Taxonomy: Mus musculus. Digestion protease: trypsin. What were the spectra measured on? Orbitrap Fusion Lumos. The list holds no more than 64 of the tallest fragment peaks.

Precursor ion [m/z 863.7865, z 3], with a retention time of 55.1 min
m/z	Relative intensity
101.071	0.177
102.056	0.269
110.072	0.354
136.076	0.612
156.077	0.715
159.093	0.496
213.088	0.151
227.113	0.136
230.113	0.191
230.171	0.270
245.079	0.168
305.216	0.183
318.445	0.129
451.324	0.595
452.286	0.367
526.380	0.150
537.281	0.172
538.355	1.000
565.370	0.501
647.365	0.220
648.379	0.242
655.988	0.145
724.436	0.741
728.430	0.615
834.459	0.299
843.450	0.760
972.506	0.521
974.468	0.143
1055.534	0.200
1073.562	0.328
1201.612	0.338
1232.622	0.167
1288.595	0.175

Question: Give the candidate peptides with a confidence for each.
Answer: (+304.21)-FLYDETQYGTETLWSK(+304.21)
ID confidence: 0.99

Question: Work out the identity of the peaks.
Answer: y1 451.324, y2 538.355, y3 724.436, b1 452.286, b2 565.370, b3 728.430, b5 972.506, b6 1073.562, b7 1201.612, b6-18 1055.534, int(TQ) 230.113, int(DE) 245.079, immonium Q 101.071, immonium E 102.056, immonium Y 136.076, immonium W 159.093, cleaved tag 305.216

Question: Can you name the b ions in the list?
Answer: b1, b2, b3, b5, b6 and b7.

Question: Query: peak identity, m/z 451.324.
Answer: m/z 451.324 is y1: the last residue (K), charge 1+.